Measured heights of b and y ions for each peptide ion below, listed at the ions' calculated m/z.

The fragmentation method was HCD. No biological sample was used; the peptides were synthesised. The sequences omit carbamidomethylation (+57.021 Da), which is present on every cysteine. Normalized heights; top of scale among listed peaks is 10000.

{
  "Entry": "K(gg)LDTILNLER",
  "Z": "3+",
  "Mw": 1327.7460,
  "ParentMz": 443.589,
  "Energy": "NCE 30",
  "mz": [175.119, 286.656, 304.162, 322.690, 356.229, 417.246, 471.256, 531.289, 572.304, 644.373, 685.388, 757.457, 798.472],
  "h": [1600, 200, 1500, 300, 1801, 3000, 1100, 10000, 4199, 6099, 5498, 300, 300],
  "annotation": ["y1", "b4^2", "y2", "y5^2", "b2", "y3", "b3", "y4", "b4", "y5", "b5", "y6", "b6"]
}

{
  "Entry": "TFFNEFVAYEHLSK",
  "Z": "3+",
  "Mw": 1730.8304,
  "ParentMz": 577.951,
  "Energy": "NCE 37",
  "mz": [147.113, 234.145, 249.123, 347.229, 388.701, 396.192, 424.219, 484.288, 510.235, 613.330, 639.277, 776.394, 847.431, 946.499, 1093.568, 1222.610],
  "h": [1364, 2727, 7729, 2727, 454, 454, 909, 6362, 909, 3635, 1364, 5000, 10000, 4092, 2273, 909],
  "annotation": ["y1", "y2", "b2", "y3", "y6^2", "b3", "y7^2", "y4", "b4", "y5", "b5", "y6", "y7", "y8", "y9", "y10"]
}

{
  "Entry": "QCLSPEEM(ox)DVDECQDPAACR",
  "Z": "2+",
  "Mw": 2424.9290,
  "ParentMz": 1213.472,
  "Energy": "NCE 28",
  "mz": [175.119, 289.096, 335.150, 402.181, 406.187, 489.213, 574.277, 689.304, 817.362, 969.369, 977.393, 1012.885, 1106.413, 1205.481, 1221.462, 1320.531, 1435.558, 1582.593],
  "h": [600, 2200, 1500, 1801, 1500, 1801, 10000, 2200, 600, 7700, 2200, 1600, 1899, 1700, 2900, 1300, 1400, 500],
  "annotation": ["y1", "b2", "y2", "b3", "y3", "b4", "y5", "y6", "y7", "y16^2", "y8", "y17^2", "b9", "b10", "y10", "y11", "y12", "y13"]
}

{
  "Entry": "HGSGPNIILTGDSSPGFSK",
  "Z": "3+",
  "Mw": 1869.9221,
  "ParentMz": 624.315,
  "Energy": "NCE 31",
  "mz": [147.113, 195.088, 218.601, 234.145, 275.622, 282.120, 332.164, 339.141, 381.213, 388.706, 438.235, 441.204, 445.248, 491.727, 495.772, 535.287, 550.237, 622.320, 663.321, 709.352, 776.405, 824.378, 881.400, 889.489, 982.448, 990.537, 1047.558, 1095.532, 1208.616],
  "h": [800, 200, 200, 900, 800, 200, 3101, 500, 300, 2100, 200, 300, 400, 200, 700, 4900, 5898, 1100, 10000, 2000, 4700, 1200, 3899, 1200, 3999, 100, 400, 2300, 300],
  "annotation": ["y1", "b2", "b5^2", "y2", "b6^2", "b3", "b7^2", "b4", "y3", "b8^2", "y4", "y9^2", "b9^2", "y10^2", "b10^2", "y5", "b6", "y6", "b7", "y7", "b8", "y8", "y9", "b9", "y10", "b10", "b11", "y11", "y12"]
}

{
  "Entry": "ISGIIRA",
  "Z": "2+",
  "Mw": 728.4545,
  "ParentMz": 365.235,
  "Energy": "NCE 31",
  "mz": [201.123, 246.156, 258.145, 359.240, 472.324, 529.346, 616.378],
  "h": [500, 600, 1000, 1700, 400, 6299, 10000],
  "annotation": ["b2", "y2", "b3", "y3", "y4", "y5", "y6"]
}

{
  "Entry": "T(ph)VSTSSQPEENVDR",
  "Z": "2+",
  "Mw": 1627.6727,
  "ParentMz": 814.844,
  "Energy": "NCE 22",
  "mz": [175.119, 281.090, 290.146, 368.122, 389.214, 469.169, 503.257, 556.201, 580.763, 631.286, 632.300, 674.802, 771.292, 858.395, 986.454, 1073.486, 1160.518, 1261.566, 1348.598],
  "h": [300, 1000, 600, 500, 300, 200, 800, 200, 100, 400, 300, 3701, 900, 10000, 1400, 2200, 1500, 1200, 1400],
  "annotation": ["y1", "b2", "y2", "b3", "y3", "b4", "y4", "b5", "y10^2", "y11^2", "y5", "y12^2", "b7", "y7", "y8", "y9", "y10", "y11", "y12"]
}

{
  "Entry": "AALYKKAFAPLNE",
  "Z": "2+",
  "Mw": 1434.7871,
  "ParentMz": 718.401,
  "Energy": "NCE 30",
  "mz": [143.081, 148.060, 256.166, 262.103, 375.187, 419.229, 472.240, 482.784, 509.290, 531.311, 543.277, 547.324, 587.853, 590.822, 644.874, 647.364, 675.419, 682.882, 690.346, 746.456, 761.383, 889.478, 893.524, 964.561, 1017.573, 1174.698, 1180.636, 1293.720],
  "h": [2200, 800, 5498, 7700, 800, 1100, 10000, 300, 200, 1100, 2600, 800, 2100, 1200, 2600, 1400, 1000, 700, 300, 1600, 300, 1600, 2500, 7700, 2200, 2300, 1500, 200],
  "annotation": ["b2", "y1", "b3", "y2", "y3", "b4", "y4", "b9^2", "y9^2", "b10^2", "y5", "b5", "b11^2", "y10^2", "b12^2", "y11^2", "b6", "y12^2", "y6", "b7", "y7", "y8", "b8", "b9", "y9", "b11", "y10", "y11"]
}

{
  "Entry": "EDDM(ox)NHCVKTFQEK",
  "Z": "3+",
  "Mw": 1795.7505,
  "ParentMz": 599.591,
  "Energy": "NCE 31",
  "mz": [147.113, 245.077, 276.155, 326.669, 360.104, 390.716, 404.214, 520.266, 551.282, 588.795, 645.817, 652.330, 697.279, 719.334, 776.848, 780.425, 825.830, 834.361, 879.493, 1017.340, 1039.524],
  "h": [7637, 1455, 2727, 728, 909, 2181, 1455, 5273, 7090, 5093, 5273, 10000, 1273, 2727, 6909, 3818, 1818, 4910, 1455, 909, 1637],
  "annotation": ["y1", "b2", "y2", "y5^2", "b3", "y6^2", "y3", "y8^2", "y4", "y9^2", "y10^2", "y5", "b11^2", "y11^2", "y12^2", "y6", "b13^2", "y13^2", "y7", "b8", "y8"]
}

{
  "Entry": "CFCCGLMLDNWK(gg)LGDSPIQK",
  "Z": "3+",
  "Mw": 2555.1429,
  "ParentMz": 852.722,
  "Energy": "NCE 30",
  "mz": [147.113, 275.171, 308.106, 388.255, 468.137, 485.308, 550.309, 572.340, 628.168, 643.349, 685.189, 687.367, 700.370, 744.389, 757.884, 798.273, 814.426, 857.473, 879.946, 929.314, 936.488, 1042.398, 1045.014, 1099.611, 1125.029, 1157.425, 1271.468, 1285.690, 1399.733, 1457.547, 1514.760, 1627.844],
  "h": [1300, 1899, 3701, 400, 2900, 3899, 1100, 4800, 400, 900, 400, 1200, 500, 9902, 500, 2300, 700, 10000, 700, 1500, 300, 600, 900, 3301, 1300, 300, 400, 700, 800, 400, 900, 400],
  "annotation": ["y1", "y2", "b2", "y3", "b3", "y4", "y9^2", "y5", "b4", "y10^2", "b5", "y6", "y11^2", "y7", "y12^2", "b6", "y13^2", "y8", "y14^2", "b7", "y15^2", "b8", "y17^2", "y9", "y18^2", "b9", "b10", "y10", "y11", "b11", "y12", "y13"]
}

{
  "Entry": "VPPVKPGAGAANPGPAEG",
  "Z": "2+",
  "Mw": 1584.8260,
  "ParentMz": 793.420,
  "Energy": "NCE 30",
  "mz": [197.128, 205.082, 294.181, 373.172, 393.250, 430.193, 521.345, 527.246, 607.338, 641.289, 691.383, 695.360, 874.515, 945.552, 1059.595, 1065.496, 1193.591, 1213.669, 1389.712],
  "h": [2900, 200, 400, 3301, 400, 800, 300, 10000, 300, 500, 300, 2400, 300, 600, 3999, 1400, 500, 900, 2000],
  "annotation": ["b2", "y2", "b3", "y4", "b4", "y5", "b5", "y6", "b14^2", "y7", "b16^2", "y16^2", "b10", "b11", "b12", "y13", "y14", "b14", "y16"]
}

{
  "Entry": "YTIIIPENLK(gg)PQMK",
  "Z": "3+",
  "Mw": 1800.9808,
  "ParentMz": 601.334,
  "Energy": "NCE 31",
  "mz": [136.075, 147.113, 265.118, 278.153, 373.205, 378.202, 429.747, 486.768, 491.286, 503.265, 551.290, 599.816, 604.370, 656.358, 745.403, 858.487, 972.530, 1101.572, 1198.625, 1311.709],
  "h": [3899, 800, 2000, 400, 200, 600, 200, 200, 800, 4900, 200, 10000, 300, 2900, 1500, 600, 1500, 500, 3501, 400],
  "annotation": ["Y immonium", "y1", "b2", "y2", "y5^2", "b3", "y6^2", "y7^2", "b4", "y4", "y8^2", "y9^2", "b5", "y10^2", "y5", "y6", "y7", "y8", "y9", "y10"]
}

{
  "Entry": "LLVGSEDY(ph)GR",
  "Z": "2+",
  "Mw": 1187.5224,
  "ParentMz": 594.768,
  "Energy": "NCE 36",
  "mz": [175.119, 227.175, 232.140, 326.244, 403.639, 432.150, 475.170, 481.684, 590.197, 719.240, 806.272, 863.293, 962.362, 1075.446],
  "h": [1000, 6201, 300, 100, 100, 100, 3000, 200, 2400, 600, 2500, 10000, 6299, 500],
  "annotation": ["y1", "b2", "y2", "b3", "y6^2", "y7^2", "y3", "y8^2", "y4", "y5", "y6", "y7", "y8", "y9"]
}